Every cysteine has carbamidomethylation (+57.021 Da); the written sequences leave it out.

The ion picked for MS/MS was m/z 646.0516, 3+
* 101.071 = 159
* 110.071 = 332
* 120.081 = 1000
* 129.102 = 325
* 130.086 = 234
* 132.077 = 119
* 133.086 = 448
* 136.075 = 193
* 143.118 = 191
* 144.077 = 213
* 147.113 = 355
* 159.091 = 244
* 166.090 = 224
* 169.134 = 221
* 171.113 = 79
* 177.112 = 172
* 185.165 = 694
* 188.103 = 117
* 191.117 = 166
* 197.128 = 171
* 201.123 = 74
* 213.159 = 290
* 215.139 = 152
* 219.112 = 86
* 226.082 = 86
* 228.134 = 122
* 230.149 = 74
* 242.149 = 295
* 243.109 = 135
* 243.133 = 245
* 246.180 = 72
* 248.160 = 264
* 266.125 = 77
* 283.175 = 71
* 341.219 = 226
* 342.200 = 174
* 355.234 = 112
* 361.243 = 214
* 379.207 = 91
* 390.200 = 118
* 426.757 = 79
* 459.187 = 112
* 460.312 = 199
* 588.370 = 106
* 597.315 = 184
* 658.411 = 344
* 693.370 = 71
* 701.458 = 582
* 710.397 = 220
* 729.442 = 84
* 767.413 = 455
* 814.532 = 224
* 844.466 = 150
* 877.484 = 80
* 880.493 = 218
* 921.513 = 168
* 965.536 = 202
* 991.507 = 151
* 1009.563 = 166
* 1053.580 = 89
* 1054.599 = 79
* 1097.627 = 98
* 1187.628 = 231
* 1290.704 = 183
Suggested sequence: AFLHQIGINQLLQVITK
Confidence: 99%
Molecular formula: C90H150N24O23; Precursor mass error: +1.2 ppm; Neutral mass: 1935.133 Da
What each peak is:
* 101.071 = immonium Q
* 110.071 = immonium H
* 120.081 = immonium F
* 129.102 = y1-H2O
* 130.086 = y1-NH3
* 147.113 = y1
* 191.117 = a2
* 219.112 = b2
* 230.149 = y2-H2O
* 248.160 = y2
* 341.219 = int. LQV
* 355.234 = int. QLL
* 361.243 = y3
* 379.207 = int. LHQ
* 460.312 = y4
* 588.370 = y5
* 597.315 = b5
* 693.370 = b6-NH3
* 701.458 = y6
* 710.397 = b6
* 767.413 = b7
* 814.532 = y7
* 880.493 = b8

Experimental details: The proteins were cleaved with trypsin. Instrument | Q Exactive. The peak lists were processed by MaxQuant, which moves fragments of known charge to their 1+ m/z.